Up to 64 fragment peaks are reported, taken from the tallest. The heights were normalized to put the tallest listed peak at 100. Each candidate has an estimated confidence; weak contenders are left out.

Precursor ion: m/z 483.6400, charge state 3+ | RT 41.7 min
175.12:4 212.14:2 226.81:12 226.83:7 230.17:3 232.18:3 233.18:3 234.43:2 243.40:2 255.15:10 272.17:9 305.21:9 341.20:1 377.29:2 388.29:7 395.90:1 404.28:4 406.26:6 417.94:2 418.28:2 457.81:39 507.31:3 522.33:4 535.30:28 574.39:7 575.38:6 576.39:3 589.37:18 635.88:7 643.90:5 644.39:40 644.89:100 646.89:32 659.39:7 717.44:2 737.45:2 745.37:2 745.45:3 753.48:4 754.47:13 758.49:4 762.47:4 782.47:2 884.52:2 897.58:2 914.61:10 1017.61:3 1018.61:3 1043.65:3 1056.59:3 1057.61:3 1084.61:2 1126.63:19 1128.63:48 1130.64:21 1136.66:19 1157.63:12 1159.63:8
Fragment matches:
| m/z | ion |
|---|---|
| 175.12 | y1 |
| 272.17 | y2 |
| 914.61 | y5 |
| 457.81 | y5++ |
| 1043.65 | y6 |
| 522.33 | y6++ |
| 406.26 | b1 |
| 535.30 | b2 |
| 745.45 | b4 |
| 589.37 | b5++ |
| 255.15 | y2-NH3 |
| 897.58 | y5-NH3 |
| 507.31 | a2 |
| 717.44 | a4 |
| 305.21 | whole tag |
Potential peptides:
#1 [TMTpro]-TEPLK[TMTpro]PR - very high
PTMs: a TMTpro tag on the N-terminus and a TMTpro tag on K5
Error: -1.8 ppm
Intensity explained: 26%
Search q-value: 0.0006
Neutral mass: 1447.898 Da
Order not shown by the fragments: P3-L4

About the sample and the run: Proteins were cut into peptides with trypsin. Instrument for these spectra: Orbitrap Fusion Lumos.